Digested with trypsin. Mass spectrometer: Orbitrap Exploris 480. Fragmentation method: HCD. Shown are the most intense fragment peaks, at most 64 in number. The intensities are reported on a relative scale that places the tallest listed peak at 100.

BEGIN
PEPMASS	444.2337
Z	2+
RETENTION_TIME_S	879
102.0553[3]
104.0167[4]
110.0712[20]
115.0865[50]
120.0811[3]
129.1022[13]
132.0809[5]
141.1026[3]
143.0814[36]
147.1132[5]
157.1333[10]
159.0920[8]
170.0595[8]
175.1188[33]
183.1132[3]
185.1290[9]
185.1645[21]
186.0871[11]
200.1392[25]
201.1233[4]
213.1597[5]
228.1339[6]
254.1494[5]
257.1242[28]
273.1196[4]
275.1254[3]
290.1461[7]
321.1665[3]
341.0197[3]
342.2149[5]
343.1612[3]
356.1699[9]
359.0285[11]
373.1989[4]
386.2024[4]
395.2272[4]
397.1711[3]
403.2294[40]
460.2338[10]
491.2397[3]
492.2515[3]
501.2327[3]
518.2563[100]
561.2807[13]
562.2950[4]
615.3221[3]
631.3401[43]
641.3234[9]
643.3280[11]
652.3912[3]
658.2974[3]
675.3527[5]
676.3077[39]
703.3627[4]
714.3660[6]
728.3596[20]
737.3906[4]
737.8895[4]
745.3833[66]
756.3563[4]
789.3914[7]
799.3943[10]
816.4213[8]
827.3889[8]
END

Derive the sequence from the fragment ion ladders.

Neutral mass 886.453 Da (precursor m/z 444.2337, 2+).

For the y series, read from the C-terminus and start from water plus a proton (19.018):
y1 175.1188: +156.1010 = R
y2 290.1461: +115.0273 = D
y3 403.2294: +113.0833 = L/I
y4 518.2563: +115.0269 = D
y5 631.3401: +113.0838 = L/I
y6 745.3833: +114.0432 = N
y7 816.4213: +71.0380 = A
Last y -> MH+ (whole peptide): 71.04 = A

The b ions, taken from the N-terminus, build up from a proton (1.007):
b2 143.0814: +142.0741 = perhaps A + A
b3 257.1242: +114.0428 = N

AANIDLDR is the matched peptide, and its calculated mass is 886.451 Da. Caveat: nothing in these steps tells L from I.

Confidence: 0.99
Ions assigned: 518.2563 y4, 745.3833 y6, 115.0865 a2, 631.3401 y5, 403.2294 y3, 143.0814 b2, 175.1188 y1, 257.1242 b3, 200.1392 internal-NI-28, 728.3596 y6-17, 186.0871 internal-AN, 799.3943 y7-17, 816.4213 y7, 290.1461 y2, 228.1339 internal-NI, 373.1989 y6^2+, 273.1196 y2-17, 386.2024 y3-17, 501.2327 y4-17, 343.1612 internal-NID
Likely also present: VIDTPGMR, charge 2, m/z 444.74; its peaks: 213.1597 b2, 460.2338 y4, 561.2807 y5, 676.3077 y6, 789.3914 y7